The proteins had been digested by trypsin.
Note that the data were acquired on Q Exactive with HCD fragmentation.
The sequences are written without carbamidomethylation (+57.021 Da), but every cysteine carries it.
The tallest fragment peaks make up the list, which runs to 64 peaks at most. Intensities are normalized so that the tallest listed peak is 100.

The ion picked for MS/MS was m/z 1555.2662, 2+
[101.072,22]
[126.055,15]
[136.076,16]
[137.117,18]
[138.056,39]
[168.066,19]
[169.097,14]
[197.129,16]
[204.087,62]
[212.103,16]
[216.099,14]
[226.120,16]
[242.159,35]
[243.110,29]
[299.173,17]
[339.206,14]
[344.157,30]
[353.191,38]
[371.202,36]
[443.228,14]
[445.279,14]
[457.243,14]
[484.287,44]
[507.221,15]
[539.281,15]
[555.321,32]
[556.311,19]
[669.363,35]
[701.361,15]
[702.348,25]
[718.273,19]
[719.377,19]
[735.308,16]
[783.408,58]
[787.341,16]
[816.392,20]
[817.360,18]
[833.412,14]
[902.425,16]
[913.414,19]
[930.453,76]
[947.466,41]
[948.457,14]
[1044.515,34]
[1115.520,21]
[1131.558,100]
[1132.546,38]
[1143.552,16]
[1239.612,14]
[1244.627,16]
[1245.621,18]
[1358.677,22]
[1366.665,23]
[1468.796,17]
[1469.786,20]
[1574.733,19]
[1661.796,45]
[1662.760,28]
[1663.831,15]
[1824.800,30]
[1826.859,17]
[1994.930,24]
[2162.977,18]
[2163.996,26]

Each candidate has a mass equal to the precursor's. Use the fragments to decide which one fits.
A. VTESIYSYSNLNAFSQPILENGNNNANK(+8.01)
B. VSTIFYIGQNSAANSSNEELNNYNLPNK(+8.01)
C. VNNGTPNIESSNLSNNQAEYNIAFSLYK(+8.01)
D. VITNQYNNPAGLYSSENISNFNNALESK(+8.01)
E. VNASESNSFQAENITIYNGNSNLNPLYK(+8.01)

Option D. The number of matched b and y ions is 0 for A, 0 for B, 0 for C, 17 for D and 0 for E.

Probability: 90%
Marked peaks:
mz,ion
101.072,immonium Q
136.076,immonium Y
137.117,y1-H2O
169.097,internal PA
212.103,internal NP
216.099,internal TN
226.120,internal PAG
242.159,y2
243.110,internal NQ
299.173,internal NAL
339.206,internal PAGL
344.157,internal TNQ
353.191,y3-H2O
371.202,y3
457.243,internal ITNQ
484.287,y4
507.221,internal TNQY
539.281,b5-NH3
555.321,y5
556.311,b5
669.363,y6
701.361,b6-H2O
702.348,b6-NH3
719.377,b6
783.408,y7
816.392,b7-NH3
833.412,b7
947.466,b8
1044.515,b9
1131.558,y10
1244.627,y11
1245.621,y11 isotope
1358.677,y12
1574.733,y14
1661.796,y15
1994.930,y18
2162.977,b20-NH3
2163.996,b20-NH3 isotope